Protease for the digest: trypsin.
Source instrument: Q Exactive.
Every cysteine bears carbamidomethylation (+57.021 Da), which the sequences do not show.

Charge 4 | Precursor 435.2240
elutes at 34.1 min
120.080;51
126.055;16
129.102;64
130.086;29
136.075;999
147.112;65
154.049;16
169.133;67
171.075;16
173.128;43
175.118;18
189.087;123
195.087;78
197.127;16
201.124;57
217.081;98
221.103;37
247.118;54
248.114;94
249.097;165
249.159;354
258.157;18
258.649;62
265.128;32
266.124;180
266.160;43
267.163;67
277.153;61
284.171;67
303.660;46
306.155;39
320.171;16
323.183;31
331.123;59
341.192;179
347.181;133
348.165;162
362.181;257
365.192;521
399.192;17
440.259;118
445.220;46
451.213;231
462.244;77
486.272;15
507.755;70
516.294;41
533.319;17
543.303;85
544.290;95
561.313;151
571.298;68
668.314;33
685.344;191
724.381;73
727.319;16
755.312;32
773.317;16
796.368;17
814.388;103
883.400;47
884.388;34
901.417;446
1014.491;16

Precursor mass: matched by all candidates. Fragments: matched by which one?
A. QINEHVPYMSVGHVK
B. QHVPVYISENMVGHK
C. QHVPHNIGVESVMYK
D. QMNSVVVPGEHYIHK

The answer is B.

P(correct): 99%
Peak assignments: 147.112: y1 | 284.171: y2 | 341.192: y3 | 440.259: y4 | 571.298: y5 | 685.344: y6 | 814.388: y7 | 901.417: y8 | 451.213: y8^2+ | 1014.491: y9 | 507.755: y9^2+ | 266.124: b2 | 365.192: b3 | 462.244: b4 | 561.313: b5 | 724.381: b6 | 129.102: y1-18 | 130.086: y1-17 | 266.160: y2-18 | 323.183: y3-18 | 668.314: y6-17 | 796.368: y7-18 | 883.400: y8-18 | 884.388: y8-17 | 248.114: b2-18 | 249.097: b2-17 | 347.181: b3-18 | 348.165: b3-17 | 445.220: b4-17 | 543.303: b5-18 | 544.290: b5-17 | 533.319: a5 | 169.133: int. VP-28 | 173.128: int. IS-28 | 189.087: int. SE-28 | 195.087: int. GH | 197.127: int. VP | 201.124: int. IS | 217.081: int. SE | 249.159: int. YI-28 | 277.153: int. YI | 331.123: int. SEN | 136.075: immonium Y